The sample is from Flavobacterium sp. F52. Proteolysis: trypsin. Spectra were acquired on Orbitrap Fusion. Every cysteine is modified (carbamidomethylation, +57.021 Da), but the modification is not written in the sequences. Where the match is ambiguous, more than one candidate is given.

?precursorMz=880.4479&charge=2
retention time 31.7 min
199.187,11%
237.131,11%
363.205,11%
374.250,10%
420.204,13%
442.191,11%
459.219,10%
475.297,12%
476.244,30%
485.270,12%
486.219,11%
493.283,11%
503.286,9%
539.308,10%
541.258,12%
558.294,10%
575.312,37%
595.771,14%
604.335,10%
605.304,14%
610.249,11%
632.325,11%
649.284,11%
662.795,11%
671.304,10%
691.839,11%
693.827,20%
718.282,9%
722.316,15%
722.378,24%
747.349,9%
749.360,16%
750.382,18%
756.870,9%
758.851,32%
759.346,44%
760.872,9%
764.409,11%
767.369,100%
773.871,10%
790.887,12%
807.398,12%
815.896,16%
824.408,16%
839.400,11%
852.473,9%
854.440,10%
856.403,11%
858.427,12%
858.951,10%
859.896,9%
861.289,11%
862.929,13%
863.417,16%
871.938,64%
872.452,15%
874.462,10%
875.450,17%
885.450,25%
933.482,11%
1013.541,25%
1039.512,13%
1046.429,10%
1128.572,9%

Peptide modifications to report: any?
No.

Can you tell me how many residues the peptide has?
Number of residues: 14.

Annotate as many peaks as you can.
b3	374.250
y4-NH3	459.219
y4	476.244
b4-H2O	485.270
b4	503.286
y5-NH3	558.294
y5	575.312
a5	604.335
b5	632.325
y11²⁺	693.827
y6	722.378
b6	747.349
b12²⁺	756.870
y12-NH3²⁺	758.851
y12²⁺	767.369
b13²⁺	807.398
b7-NH3	858.427
prec-NH3²⁺	871.938
b7	875.450
y7	885.450
y8	1013.541
y9	1128.572

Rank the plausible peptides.
IIFEEDKYFVNNTK
Reliability: very strong

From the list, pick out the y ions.
y4, y5, y6, y7, y8, y9, y11 and y12.

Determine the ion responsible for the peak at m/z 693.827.
The signal at m/z 693.827 corresponds to y11²⁺, namely the last 11 residues (EEDKYFVNNTK), charge 2+.

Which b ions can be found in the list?
b3, b4, b5, b6, b7, b12 and b13.

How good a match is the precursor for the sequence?
Theory gives m/z 880.4487; the error is then -0.9 ppm.